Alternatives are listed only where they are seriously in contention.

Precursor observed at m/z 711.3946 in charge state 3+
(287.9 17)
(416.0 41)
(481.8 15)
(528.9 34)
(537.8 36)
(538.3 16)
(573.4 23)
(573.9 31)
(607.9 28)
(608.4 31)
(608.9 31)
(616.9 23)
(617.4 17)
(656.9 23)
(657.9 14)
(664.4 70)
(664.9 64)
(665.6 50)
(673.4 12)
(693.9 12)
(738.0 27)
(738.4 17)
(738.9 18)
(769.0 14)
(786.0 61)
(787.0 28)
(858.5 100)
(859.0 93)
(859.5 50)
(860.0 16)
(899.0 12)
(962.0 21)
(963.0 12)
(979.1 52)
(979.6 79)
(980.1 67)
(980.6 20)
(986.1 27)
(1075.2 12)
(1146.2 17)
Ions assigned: 287.9 = y2; 416.0 = y3; 528.9 = y4; 656.9 = y5; 786.0 = y6; 986.1 = y8; 962.0 = b6; 1075.2 = b7; 1146.2 = b8; 573.9 = b8++; 616.9 = b9++; 673.4 = b10++; 738.0 = b11++; 858.5 = b13++; 979.6 = b15++; 769.0 = y6-NH3; 607.9 = b9-H2O++; 664.4 = b10-H2O++; 787.0 = y6 M+1; 963.0 = b6 M+1
Candidate: [TMT6plex]-EELMMVLASLEQLQIR
Confidence: 99%
Molecular formula: C90[13C]4H163N22[15N]O28S2; Calculated monoisotopic mass: 2131.1584 Da; Mass error: +1.7 ppm; Bonds covered: 10 of 15; Organism: Homo sapiens; Observed mass: 2131.162 Da

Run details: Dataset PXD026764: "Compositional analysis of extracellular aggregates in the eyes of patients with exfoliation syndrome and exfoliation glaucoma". The sample is from Homo sapiens. Conditions of this sample: material: lens capsule; fraction: 35% acetonitrile elution step. The proteins had been digested by trypsin. Mass spectrometer: Orbitrap Fusion. Fragmentation method: CID. Fragments were measured at unit resolution, so match them within 0.5 m/z.